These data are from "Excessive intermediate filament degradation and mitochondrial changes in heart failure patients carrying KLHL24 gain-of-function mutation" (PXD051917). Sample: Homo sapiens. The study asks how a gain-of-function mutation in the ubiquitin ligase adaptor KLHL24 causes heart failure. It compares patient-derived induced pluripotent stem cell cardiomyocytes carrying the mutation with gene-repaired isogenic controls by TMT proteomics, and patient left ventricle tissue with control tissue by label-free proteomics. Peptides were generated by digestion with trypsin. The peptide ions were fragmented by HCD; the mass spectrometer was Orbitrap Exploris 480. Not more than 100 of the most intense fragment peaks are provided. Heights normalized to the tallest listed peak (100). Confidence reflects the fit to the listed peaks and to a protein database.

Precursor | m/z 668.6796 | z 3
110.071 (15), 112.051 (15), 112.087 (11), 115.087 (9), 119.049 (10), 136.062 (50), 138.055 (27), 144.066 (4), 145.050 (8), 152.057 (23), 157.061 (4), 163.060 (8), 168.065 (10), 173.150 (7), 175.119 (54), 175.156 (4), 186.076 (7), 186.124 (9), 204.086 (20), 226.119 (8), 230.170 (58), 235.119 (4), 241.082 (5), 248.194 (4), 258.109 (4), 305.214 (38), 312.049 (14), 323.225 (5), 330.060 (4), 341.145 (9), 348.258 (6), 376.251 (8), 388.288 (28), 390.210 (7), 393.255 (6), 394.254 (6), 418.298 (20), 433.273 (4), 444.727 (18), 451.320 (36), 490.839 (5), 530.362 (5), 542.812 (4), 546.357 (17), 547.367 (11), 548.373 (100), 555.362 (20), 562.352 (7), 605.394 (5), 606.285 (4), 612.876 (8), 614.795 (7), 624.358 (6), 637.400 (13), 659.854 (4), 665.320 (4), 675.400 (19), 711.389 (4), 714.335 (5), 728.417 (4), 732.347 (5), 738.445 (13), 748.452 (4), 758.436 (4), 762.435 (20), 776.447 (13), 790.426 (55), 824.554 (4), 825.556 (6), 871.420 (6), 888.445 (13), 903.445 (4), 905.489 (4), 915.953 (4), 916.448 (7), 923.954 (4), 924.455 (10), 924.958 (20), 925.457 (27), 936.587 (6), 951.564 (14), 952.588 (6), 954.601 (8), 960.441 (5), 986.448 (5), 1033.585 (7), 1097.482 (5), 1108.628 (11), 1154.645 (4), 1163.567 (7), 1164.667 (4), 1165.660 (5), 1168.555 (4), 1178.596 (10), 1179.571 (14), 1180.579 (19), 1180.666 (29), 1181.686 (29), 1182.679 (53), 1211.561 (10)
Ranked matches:
1. [TMTpro]-LQETPQDC[Carbamidomethyl]SGGPVRR	near certain
Mods: a TMTpro tag on the N-terminus and carbamidomethylation on C8
Backbone bonds with an ion: 7 of 14
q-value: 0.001
Protein's organism: Homo sapiens
Observed mass: 2003.017 Da
Stretches of unproven order: P5-D7, S9-R14
Fragment ions:
  175.119 y1 +R
  728.417 y7
  888.445 y8 +C[Carbamidomethyl]
  444.727 y8++
  614.795 y11++ +PQD
  665.320 y12++ +T
  418.298 b1 +[TMTpro]-L
  546.357 b2 +Q
  675.400 b3 +E
  776.447 b4 +T
  624.358 y6-NH3
  711.389 y7-NH3
  871.420 y8-NH3
  986.448 y9-NH3
  1211.561 y11-NH3
  606.285 y11-NH3++
  758.436 b4-H2O
  748.452 a4
  112.087 imm. R-NH3
  305.214 tag ion